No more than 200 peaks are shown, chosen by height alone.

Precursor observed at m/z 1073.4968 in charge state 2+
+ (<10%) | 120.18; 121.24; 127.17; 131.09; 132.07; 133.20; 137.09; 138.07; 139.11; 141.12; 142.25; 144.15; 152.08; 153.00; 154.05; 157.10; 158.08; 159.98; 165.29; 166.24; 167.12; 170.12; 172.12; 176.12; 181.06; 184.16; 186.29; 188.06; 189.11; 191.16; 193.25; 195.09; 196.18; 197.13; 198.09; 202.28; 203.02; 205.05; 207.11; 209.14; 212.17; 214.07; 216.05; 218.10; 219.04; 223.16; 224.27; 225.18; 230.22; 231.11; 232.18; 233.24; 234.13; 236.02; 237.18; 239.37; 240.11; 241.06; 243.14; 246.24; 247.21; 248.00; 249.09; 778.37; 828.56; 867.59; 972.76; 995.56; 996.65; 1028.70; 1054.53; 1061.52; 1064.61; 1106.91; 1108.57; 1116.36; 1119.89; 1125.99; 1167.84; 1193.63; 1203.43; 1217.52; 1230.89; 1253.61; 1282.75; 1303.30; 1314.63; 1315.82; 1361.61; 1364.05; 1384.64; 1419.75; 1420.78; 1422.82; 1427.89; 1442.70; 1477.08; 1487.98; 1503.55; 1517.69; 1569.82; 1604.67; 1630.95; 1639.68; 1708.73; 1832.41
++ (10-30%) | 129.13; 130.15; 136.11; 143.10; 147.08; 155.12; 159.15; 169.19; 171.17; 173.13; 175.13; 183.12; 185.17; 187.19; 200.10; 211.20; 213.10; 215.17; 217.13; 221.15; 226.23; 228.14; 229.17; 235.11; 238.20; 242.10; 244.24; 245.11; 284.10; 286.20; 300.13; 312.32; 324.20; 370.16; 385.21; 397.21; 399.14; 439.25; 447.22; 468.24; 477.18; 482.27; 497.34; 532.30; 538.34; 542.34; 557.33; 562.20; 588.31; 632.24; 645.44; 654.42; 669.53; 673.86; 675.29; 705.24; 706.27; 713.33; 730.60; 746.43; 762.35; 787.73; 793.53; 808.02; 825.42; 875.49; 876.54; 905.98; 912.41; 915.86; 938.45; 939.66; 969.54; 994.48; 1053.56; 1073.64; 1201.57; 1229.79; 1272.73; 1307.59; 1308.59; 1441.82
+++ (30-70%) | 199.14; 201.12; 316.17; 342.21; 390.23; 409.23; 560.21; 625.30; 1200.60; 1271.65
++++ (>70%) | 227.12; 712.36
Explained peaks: y6 at 712.36, y11 at 1271.65, y10 at 1200.60, b3 at 316.17, y3 at 409.23, y5 at 625.30, b2 at 201.12, y9 at 1053.56, imm(Y) at 136.11, y1-H2O at 129.13, y10 iso1 at 1201.57, y11 iso1 at 1272.73, y8 at 938.45, y7 at 825.42, b6 at 705.24, b5 at 542.34, y4 at 538.34, a2 at 173.13, y13 at 1441.82, b8 at 875.49, a4 at 385.21, b7 at 762.35, y6 iso1 at 713.33, y1 at 147.08, b2-H2O at 183.12, y15^2 at 867.59, precursor-H2O^2 at 1064.61, y9 iso1 at 1054.53, y11-H2O at 1253.61, imm(F) at 120.18, y13 iso1 at 1442.70, y12 at 1384.64
Suggested sequence: AEDPEYGLAFDLLSSEFDK
Confidence: confident, 99%
Modified residues: none
Chemical formula: C97H140N20O35
Calculated mass: 2144.9790 Da
Mass error: +0.0 ppm
Matched intensity: 31%
Bond coverage: 16 of 18
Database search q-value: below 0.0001
Protein match: Zinc-ribbon domain-containing protein (MSMEI_2944, I7FL11)
Protein positions: 126-144
Precursor neutral mass: 2144.979 Da
Order not shown by the fragments: A1-E2, F17-D18

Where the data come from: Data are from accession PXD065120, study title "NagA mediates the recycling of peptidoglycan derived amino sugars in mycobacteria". The sample comes from Mycolicibacterium smegmatis. Conditions of this sample: material: whole cells; medium: Middlebrook 7H9; time: mid-exponential phase (OD600 0.8); genotype: wild type. Digestion was done with trypsin. Instrument used: Orbitrap Fusion. Low-resolution MS/MS; allow 0.5 m/z on fragment masses.